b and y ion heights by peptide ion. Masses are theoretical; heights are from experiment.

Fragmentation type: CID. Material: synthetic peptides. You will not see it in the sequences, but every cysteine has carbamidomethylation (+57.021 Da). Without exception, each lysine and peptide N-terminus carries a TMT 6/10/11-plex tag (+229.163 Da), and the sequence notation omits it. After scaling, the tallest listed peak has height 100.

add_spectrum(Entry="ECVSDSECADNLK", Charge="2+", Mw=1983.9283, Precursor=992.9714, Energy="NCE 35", masses=np.array([359.213, 376.276, 475.252, 489.360, 519.243, 583.290, 603.403, 618.312, 640.803, 705.344, 718.430, 733.853, 789.467, 813.869, 820.371, 907.403, 949.497, 1036.445, 1078.540, 1165.572, 1196.476, 1267.513, 1280.599, 1367.631, 1382.540, 1466.699, 1496.583, 1609.667, 1626.730]), heights=np.array([11, 71, 2, 9, 13, 2, 63, 14, 2, 7, 9, 3, 11, 3, 100, 18, 64, 13, 4, 71, 7, 6, 10, 21, 65, 5, 9, 17, 11]), label=["b_1", "y_1", "y_6^2", "y_2", "b_2", "y_8^2", "y_3", "b_3", "y_9^2", "b_4", "y_4", "y_11^2", "y_5", "y_12^2", "b_5", "b_6", "y_6", "b_7", "y_7", "y_8", "b_8", "b_9", "y_9", "y_10", "b_10", "y_11", "b_11", "b_12", "y_12"])

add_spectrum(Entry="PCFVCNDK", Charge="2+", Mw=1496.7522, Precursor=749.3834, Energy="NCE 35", masses=np.array([376.276, 487.254, 491.303, 605.346, 634.322, 733.390, 765.376, 864.445, 893.421, 1007.464, 1011.513, 1122.491, 1171.544]), heights=np.array([69, 11, 8, 9, 23, 28, 20, 19, 8, 7, 12, 100, 5]), label=["y_1", "b_2", "y_2", "y_3", "b_3", "b_4", "y_4", "y_5", "b_5", "b_6", "y_6", "b_7", "y_7"])

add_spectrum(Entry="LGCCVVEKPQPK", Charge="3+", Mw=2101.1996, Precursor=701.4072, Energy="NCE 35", masses=np.array([301.197, 343.254, 376.276, 400.276, 473.328, 528.352, 560.306, 592.874, 601.387, 642.408, 720.337, 751.417, 771.958, 815.446, 819.405, 851.973, 863.973, 880.484, 918.474, 1047.516, 1055.698, 1184.740, 1283.809, 1404.774]), heights=np.array([1, 7, 12, 5, 100, 48, 5, 8, 4, 10, 6, 4, 10, 41, 10, 5, 3, 33, 11, 29, 3, 3, 2, 3]), label=["y_3^2", "b_1", "y_1", "b_2", "y_2", "y_5^2", "b_3", "y_6^2", "y_3", "y_7^2", "b_4", "b_9^2", "y_9^2", "b_10^2", "b_5", "y_10^2", "b_11^2", "y_11^2", "b_6", "b_7", "y_5", "y_6", "y_7", "b_8"])

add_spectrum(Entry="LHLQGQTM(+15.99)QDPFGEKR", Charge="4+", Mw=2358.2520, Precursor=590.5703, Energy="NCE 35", masses=np.array([266.692, 297.202, 343.254, 361.232, 389.742, 453.772, 480.313, 481.785, 485.248, 504.295, 539.298, 546.942, 577.813, 593.397, 603.327, 627.323, 676.845, 699.356, 721.456, 727.369, 778.477, 791.398, 819.909, 883.938, 906.536, 962.562]), heights=np.array([2, 1, 2, 8, 3, 4, 13, 100, 3, 3, 3, 1, 4, 2, 4, 5, 4, 23, 3, 6, 2, 2, 9, 2, 2, 1]), label=["y_2^2", "b_3^2", "b_1", "b_4^2", "b_5^2", "b_6^2", "b_2", "y_6^2", "y_10^3", "b_7^2", "y_7^2", "y_12^3", "b_8^2", "b_3", "y_8^2", "y_14^3", "y_9^2", "b_10^2", "b_4", "y_10^2", "b_5", "y_11^2", "y_12^2", "y_13^2", "b_6", "y_6"])

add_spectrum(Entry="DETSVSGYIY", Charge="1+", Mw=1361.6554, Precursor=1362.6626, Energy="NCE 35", masses=np.array([474.240, 575.287, 662.319, 761.388, 848.420, 905.441, 1068.505, 1181.589]), heights=np.array([5, 6, 13, 21, 16, 21, 94, 100]), label=["b_2", "b_3", "b_4", "b_5", "b_6", "b_7", "b_8", "b_9"])